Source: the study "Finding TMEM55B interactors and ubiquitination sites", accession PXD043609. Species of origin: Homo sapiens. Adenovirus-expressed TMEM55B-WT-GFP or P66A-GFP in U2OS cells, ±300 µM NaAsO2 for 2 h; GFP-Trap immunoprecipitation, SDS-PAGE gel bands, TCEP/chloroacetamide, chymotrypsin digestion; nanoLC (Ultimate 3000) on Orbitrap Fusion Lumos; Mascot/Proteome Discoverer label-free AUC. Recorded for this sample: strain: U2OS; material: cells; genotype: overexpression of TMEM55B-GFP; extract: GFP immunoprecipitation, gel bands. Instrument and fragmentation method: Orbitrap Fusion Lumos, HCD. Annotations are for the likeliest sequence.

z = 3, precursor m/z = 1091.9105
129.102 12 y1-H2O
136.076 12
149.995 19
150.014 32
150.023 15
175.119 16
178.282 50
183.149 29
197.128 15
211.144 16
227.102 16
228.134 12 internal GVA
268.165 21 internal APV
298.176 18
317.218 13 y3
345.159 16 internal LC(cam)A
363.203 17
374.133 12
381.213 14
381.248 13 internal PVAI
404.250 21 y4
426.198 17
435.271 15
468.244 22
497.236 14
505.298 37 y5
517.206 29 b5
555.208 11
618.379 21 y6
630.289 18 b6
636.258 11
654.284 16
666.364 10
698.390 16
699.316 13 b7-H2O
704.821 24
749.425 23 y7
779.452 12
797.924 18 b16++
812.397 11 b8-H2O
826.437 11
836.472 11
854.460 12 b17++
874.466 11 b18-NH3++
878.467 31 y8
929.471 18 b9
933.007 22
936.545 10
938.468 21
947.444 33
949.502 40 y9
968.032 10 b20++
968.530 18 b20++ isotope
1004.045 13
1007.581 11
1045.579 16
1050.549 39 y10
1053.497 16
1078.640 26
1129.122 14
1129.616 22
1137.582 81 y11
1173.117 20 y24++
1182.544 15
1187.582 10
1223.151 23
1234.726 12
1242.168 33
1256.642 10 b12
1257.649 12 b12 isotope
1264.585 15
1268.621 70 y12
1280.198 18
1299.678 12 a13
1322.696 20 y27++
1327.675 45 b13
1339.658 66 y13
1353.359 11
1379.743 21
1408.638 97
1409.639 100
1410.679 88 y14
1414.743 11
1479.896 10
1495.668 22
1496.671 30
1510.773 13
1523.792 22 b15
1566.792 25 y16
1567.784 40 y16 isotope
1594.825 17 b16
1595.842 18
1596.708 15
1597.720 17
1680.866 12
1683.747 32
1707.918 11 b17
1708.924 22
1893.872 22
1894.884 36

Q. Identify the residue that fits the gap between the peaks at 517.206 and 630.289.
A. Difference 113.083, in line with leucine or isoleucine (L/I) (residue mass 113.084).

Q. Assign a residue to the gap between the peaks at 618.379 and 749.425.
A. The match is methionine (M): gap 131.046, residue mass 131.040.

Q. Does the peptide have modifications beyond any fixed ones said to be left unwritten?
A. Yes, it carries carbamidomethylation on C4.

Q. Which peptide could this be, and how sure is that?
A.
1. GDLC(cam)AISLVGNRAPVAIGVAAMSTAEMLTSGLK (high)

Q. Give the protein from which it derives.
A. Eukaryotic translation initiation factor 2D (EIF2D, P41214), residues 130 to 162.

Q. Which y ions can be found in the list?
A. y3, y4, y5, y6, y7, y8, y9, y10, y11, y12, y13, y14, y16, y24 and y27.

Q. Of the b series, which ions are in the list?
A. b5, b6, b9, b12, b13, b15, b16, b17 and b20.

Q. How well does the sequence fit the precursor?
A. The calculated m/z is 1091.9050, so the error is +5.1 ppm.